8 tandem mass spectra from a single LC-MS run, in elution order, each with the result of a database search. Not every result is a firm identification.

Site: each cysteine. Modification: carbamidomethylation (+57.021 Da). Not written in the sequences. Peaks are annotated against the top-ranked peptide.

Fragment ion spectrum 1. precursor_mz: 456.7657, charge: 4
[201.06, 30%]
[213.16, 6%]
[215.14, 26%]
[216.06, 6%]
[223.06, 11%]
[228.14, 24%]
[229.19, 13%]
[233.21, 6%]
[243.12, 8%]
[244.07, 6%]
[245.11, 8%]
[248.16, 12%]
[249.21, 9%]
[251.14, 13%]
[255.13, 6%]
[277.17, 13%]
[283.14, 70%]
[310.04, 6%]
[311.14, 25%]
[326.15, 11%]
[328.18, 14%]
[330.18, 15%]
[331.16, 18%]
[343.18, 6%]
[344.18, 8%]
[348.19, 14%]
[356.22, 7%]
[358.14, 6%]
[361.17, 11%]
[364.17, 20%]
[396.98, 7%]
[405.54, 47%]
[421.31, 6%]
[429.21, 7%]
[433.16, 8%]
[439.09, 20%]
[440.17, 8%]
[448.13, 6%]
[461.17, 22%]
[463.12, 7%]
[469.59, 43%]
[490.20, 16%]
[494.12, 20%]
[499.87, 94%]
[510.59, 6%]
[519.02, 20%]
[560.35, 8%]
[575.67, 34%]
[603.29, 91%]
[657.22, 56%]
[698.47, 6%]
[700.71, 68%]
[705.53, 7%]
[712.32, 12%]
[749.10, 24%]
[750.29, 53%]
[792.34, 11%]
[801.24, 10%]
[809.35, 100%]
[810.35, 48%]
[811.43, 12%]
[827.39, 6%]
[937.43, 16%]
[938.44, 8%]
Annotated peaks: 331.16 -> y3, 712.32 -> y7, 809.35 -> y8, 405.54 -> y8++, 937.43 -> y9, 469.59 -> y9++, 519.02 -> y10++, 700.71 -> y13++, 749.10 -> y14++, 215.14 -> b2, 328.18 -> b3, 310.04 -> b3-H2O, 575.67 -> y11++ or y16+++, 657.22 -> y12++ or b6-H2O, 810.35 -> y8 iso1, 938.44 -> y9 iso1
Possible identities: {"VDIPSYLVKPGQT[Dehydrated]IGVR": "85%"}

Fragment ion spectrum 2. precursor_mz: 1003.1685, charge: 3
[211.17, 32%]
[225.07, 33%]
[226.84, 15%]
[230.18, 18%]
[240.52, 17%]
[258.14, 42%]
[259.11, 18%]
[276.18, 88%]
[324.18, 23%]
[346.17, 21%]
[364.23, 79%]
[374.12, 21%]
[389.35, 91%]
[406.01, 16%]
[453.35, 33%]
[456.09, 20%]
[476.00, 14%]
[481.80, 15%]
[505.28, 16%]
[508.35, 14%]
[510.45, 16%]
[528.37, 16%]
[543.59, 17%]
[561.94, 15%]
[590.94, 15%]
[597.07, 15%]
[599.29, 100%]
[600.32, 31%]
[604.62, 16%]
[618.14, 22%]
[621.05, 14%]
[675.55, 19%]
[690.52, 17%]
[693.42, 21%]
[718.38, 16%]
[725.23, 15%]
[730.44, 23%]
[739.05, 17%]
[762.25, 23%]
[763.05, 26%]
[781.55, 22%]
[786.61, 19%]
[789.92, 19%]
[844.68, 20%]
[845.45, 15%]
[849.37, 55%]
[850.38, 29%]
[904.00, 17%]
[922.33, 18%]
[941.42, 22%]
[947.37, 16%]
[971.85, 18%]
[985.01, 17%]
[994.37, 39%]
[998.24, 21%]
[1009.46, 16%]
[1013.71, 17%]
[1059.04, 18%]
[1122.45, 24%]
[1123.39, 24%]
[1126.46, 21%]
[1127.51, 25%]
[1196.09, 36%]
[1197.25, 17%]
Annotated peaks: 276.18 -> y2, 389.35 -> y3, 599.29 -> y5, 762.25 -> y6, 849.37 -> y7, 1126.46 -> y9, 364.23 -> b3, 781.55 -> b7, 1122.45 -> b10, 561.94 -> b10++, 941.42 -> b16++, 998.24 -> b17++, 346.17 -> b3-H2O, 730.44 -> b13-H2O++, 600.32 -> y5 iso1, 850.38 -> y7 iso1
Possible identities: {"LIHSSSRPDELIEQM[Oxidation]QNYSYPILEK as its M+1 isotope": "65%", "LIHSSSRPDELIEQM[Oxidation]Q[Deamidated]NYSYPILEK": "10%", "LIHSSSRPDELIEQ[Deamidated]M[Oxidation]QNYSYPILEK": "10%", "LIHSSSRPDELIEQM[Oxidation]QN[Deamidated]YSYPILEK": "5%"}

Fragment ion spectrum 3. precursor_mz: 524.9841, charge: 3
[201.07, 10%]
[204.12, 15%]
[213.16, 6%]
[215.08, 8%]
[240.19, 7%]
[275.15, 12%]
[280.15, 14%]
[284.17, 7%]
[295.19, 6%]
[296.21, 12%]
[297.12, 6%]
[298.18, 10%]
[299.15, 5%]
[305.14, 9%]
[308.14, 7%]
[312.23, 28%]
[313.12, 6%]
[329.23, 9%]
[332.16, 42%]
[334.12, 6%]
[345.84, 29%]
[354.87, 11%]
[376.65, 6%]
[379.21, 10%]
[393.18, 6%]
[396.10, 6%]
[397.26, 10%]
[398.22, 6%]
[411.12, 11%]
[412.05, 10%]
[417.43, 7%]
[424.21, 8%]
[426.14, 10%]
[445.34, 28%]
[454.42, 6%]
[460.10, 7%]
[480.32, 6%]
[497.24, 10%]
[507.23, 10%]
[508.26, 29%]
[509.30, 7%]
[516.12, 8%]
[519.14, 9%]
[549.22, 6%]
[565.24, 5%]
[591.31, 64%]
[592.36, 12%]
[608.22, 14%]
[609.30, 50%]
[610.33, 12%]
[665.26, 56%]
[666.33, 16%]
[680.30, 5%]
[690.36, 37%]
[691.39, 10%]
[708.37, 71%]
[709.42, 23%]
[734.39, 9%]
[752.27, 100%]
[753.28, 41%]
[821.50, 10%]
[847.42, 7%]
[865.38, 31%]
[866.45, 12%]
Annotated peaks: 204.12 -> y2, 275.15 -> y3, 332.16 -> y4, 445.34 -> y5, 608.22 -> y6, 665.26 -> y7, 752.27 -> y8, 376.65 -> y8++, 865.38 -> y9, 312.23 -> b2, 508.26 -> b4, 609.30 -> b5, 708.37 -> b6, 354.87 -> b6++, 821.50 -> b7, 411.12 -> b7++, 847.42 -> y9-H2O, 424.21 -> y9-H2O++, 295.19 -> b2-NH3, 591.31 -> b5-H2O, 690.36 -> b6-H2O, 284.17 -> a2, 480.32 -> a4, 305.14 -> b5++ or y6++, 519.14 -> p-H2O+++, 509.30 -> b4 iso1, 592.36 -> b5-H2O iso1, 610.33 -> b5 iso1, 666.33 -> y7 iso1, 709.42 -> b6 iso1, 753.28 -> y8 iso1, 866.45 -> y9 iso1
Possible identities: {"K[Butyryl]IPVTVLSGYLGAGK": "85%"}

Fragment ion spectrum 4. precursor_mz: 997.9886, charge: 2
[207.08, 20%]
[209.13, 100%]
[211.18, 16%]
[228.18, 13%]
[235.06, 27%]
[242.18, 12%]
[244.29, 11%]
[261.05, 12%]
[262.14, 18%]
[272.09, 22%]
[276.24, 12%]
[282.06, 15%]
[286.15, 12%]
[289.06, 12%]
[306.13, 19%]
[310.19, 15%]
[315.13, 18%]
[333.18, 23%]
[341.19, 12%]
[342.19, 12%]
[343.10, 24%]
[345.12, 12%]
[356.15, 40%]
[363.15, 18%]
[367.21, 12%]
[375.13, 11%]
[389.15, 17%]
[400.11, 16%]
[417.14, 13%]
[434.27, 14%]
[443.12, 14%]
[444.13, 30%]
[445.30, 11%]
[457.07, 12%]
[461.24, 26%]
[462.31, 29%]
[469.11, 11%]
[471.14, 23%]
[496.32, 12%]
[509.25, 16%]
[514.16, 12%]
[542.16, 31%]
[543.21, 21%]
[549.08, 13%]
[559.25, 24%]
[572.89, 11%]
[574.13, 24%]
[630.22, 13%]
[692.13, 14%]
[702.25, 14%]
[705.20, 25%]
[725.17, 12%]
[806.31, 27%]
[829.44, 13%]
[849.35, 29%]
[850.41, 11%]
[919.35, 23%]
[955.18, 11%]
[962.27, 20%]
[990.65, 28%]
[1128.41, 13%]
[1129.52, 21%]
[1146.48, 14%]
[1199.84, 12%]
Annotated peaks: 262.14 -> y2, 806.31 -> y7, 919.35 -> y8, 235.06 -> b2, 306.13 -> b3, 363.15 -> b4, 462.31 -> b5, 345.12 -> b4-H2O, 444.13 -> b5-H2O, 559.25 -> b6-H2O, 630.22 -> b7-H2O, 207.08 -> a2, 434.27 -> a5, 445.30 -> b5-H2O iso1
Possible identities: {"SFAGVDAFPIALNTN[Deamidated]DVDK": "75%", "SFAGVDAFPIALN[Deamidated]TNDVDK": "15%"}
Positional isomers that this scan does not fully resolve.

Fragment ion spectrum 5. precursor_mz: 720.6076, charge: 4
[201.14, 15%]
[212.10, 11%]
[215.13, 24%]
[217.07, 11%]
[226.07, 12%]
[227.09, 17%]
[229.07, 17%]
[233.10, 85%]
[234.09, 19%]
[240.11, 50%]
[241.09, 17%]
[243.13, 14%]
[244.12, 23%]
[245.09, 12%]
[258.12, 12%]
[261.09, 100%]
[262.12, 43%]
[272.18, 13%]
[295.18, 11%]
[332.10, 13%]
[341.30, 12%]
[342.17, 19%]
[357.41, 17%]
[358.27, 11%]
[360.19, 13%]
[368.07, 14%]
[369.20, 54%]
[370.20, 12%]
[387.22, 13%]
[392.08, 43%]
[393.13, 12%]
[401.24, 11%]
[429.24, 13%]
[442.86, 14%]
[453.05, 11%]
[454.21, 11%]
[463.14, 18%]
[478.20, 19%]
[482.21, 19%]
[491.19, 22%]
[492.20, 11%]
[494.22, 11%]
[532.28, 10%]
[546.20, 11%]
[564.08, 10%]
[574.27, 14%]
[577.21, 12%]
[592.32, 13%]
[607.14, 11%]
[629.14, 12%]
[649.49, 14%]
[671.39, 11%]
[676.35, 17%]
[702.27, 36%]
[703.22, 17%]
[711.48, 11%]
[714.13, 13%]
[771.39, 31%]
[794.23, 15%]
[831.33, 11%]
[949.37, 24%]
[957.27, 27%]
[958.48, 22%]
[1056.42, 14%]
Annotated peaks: 478.20 -> y4, 577.21 -> y5, 714.13 -> y6, 771.39 -> y7, 957.27 -> y9, 1056.42 -> y10, 629.14 -> y12++, 258.12 -> b2, 387.22 -> b3, 244.12 -> y2-H2O, 369.20 -> b3-H2O, 482.21 -> b4-H2O, 240.11 -> b2-H2O or y4++, 370.20 -> b3-H2O iso1
Possible identities: {"EQEIIDIFDKYDLEAVSVGHVTDDK as its M+1 isotope": "99%"}

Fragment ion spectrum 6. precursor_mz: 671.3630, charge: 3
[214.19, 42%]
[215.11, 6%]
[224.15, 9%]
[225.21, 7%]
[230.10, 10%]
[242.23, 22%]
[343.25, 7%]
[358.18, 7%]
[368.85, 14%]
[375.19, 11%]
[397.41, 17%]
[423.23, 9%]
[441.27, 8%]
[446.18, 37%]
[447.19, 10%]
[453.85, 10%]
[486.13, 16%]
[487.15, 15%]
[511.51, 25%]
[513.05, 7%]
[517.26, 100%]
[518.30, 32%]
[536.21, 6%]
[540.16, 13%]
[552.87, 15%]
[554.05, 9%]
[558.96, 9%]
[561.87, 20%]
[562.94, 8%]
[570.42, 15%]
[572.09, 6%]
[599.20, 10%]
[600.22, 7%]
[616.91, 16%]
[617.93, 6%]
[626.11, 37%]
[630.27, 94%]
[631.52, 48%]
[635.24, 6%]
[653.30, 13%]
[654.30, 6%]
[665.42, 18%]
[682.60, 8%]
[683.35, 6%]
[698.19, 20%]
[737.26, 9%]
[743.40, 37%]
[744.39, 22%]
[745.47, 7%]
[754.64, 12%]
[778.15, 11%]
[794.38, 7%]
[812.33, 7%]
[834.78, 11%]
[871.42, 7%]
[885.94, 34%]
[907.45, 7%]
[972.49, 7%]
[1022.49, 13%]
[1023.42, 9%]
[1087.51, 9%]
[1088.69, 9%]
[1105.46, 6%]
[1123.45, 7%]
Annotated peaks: 375.19 -> y3, 446.18 -> y4, 517.26 -> y5, 630.27 -> y6, 743.40 -> y7, 698.19 -> y13++, 812.33 -> y15++, 885.94 -> y16++, 635.24 -> b11++, 358.18 -> y3-NH3, 486.13 -> b4-H2O, 599.20 -> b5-H2O, 737.26 -> b6-NH3, 794.38 -> b7-NH3, 907.45 -> b8-NH3, 1123.45 -> b10-NH3, 561.87 -> b10-H2O++, 214.19 -> a2, 665.42 -> p-H2O+++, 447.19 -> y4 iso1, 518.30 -> y5 iso1, 744.39 -> y7 iso1
Possible identities: {"QIFDIHGLDTQ[Deamidated]IIAASIR": "60%"}

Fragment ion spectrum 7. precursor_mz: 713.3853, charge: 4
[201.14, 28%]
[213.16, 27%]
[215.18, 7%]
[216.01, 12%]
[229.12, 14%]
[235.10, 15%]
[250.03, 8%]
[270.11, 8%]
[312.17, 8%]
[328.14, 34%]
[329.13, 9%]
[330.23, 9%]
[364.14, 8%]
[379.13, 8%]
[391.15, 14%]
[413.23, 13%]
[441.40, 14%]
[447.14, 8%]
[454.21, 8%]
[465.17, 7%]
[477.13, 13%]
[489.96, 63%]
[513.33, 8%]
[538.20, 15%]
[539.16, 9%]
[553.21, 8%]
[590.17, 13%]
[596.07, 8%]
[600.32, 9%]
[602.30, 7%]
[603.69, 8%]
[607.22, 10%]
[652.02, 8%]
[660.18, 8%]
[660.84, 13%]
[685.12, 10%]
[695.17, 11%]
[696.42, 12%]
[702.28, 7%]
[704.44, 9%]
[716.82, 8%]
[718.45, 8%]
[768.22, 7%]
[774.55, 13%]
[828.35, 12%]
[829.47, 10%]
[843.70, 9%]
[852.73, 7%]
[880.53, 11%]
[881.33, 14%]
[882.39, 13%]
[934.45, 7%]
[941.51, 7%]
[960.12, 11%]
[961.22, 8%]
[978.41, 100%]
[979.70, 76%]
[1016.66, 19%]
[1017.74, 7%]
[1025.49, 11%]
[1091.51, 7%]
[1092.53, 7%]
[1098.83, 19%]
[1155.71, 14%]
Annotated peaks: 391.15 -> y3, 538.20 -> y4, 270.11 -> y4++, 768.22 -> y6, 881.33 -> y7, 978.41 -> y8, 489.96 -> y8++, 1091.51 -> y9, 960.12 -> y16++, 1016.66 -> y17++, 213.16 -> b2, 328.14 -> b3, 880.53 -> b15++, 413.23 -> a4, 441.40 -> y7++ or b4
Possible identities: {"LVDLTNYLLTHPHELIPLT[Dehydrated]FFSER": "85%"}

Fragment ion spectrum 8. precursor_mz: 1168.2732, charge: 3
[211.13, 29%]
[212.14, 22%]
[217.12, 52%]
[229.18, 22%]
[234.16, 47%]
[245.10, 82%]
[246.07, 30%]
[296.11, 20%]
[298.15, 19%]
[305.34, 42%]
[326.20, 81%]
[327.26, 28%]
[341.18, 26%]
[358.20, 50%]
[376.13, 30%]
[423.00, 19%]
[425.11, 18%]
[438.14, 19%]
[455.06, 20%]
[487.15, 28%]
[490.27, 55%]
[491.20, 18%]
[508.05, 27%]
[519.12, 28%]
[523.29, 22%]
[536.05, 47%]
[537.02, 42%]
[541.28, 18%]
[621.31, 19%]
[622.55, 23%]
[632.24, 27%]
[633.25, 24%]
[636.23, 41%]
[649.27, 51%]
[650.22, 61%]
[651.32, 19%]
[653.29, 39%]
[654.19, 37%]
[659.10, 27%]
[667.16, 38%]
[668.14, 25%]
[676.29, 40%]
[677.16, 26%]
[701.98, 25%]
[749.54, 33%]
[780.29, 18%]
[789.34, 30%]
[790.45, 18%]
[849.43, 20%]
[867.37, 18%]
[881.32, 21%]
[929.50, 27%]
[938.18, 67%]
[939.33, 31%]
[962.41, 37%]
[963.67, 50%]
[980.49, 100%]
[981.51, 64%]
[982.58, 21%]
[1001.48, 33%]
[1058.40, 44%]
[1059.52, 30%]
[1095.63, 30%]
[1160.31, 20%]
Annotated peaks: 234.16 -> y2, 305.34 -> y3, 376.13 -> y4, 490.27 -> y5, 676.29 -> y6, 789.34 -> y7, 1001.48 -> y9, 1058.40 -> y10, 938.18 -> y18++, 980.49 -> b10, 701.98 -> b14++, 296.11 -> b3-H2O, 491.20 -> y5 iso1, 790.45 -> y7 iso1, 981.51 -> b10 iso1
Possible identities: {"ITVSN[Ammonia-loss]GVLNVPNNPIIPFIEGDGTGPDIWNAASK": "35%"}

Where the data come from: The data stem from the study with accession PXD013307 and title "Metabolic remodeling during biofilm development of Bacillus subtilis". In terms of species, the sample is from Bacillus subtilis subsp. subtilis NCIB 3610 = ATCC 6051 = DSM 10. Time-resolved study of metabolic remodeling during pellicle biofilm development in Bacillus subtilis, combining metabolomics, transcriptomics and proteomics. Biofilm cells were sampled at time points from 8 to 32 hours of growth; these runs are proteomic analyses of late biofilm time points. Sample details: strain: NCIB 3610; material: pellicle biofilm cells; time: 32 h. Proteolysis was carried out with trypsin. Peptide fragmentation: HCD. Expect fragment mass errors of up to 0.5 m/z.